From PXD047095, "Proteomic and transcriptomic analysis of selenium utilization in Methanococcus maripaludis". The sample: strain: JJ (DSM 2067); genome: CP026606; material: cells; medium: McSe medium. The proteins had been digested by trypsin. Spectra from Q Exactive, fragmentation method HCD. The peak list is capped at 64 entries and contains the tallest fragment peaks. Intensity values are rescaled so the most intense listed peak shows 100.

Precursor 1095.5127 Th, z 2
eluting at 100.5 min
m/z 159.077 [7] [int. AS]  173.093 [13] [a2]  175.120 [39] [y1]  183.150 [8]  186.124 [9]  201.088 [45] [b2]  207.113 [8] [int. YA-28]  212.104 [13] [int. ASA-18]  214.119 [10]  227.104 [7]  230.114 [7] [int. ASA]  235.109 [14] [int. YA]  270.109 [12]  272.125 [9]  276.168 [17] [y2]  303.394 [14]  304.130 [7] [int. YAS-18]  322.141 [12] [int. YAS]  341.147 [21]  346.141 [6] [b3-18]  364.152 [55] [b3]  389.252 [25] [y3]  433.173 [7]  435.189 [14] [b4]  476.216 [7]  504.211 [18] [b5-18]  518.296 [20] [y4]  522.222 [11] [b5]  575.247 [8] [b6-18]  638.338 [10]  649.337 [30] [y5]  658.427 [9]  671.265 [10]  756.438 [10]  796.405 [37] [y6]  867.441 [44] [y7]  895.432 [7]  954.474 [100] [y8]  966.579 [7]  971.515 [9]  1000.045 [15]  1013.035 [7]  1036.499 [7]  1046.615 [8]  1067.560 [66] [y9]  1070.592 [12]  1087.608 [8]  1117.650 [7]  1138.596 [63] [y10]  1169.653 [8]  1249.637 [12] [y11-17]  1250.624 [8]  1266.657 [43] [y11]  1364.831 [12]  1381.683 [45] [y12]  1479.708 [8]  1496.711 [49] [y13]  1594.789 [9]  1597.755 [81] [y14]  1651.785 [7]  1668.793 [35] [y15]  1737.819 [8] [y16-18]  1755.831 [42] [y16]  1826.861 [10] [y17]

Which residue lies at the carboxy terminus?
Arginine, R.

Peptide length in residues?
Residue count: 20.

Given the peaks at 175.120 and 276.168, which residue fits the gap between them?
Subtraction gives 101.048, which matches the residue mass of threonine (T) (101.048).

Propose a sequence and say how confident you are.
{"AEYASATDDQALSAFMELTR": "99%"}

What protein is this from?
Tryptophan synthase beta chain (trpB, Q6LYI8), residues 321 to 340.

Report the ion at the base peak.
m/z 954.474, ion y8, the last 8 residues (SAFMELTR), charge 1+.

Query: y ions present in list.
y1, y2, y3, y4, y5, y6, y7, y8, y9, y10, y11, y12, y13, y14, y15, y16 and y17.

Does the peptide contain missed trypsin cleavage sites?
It has none.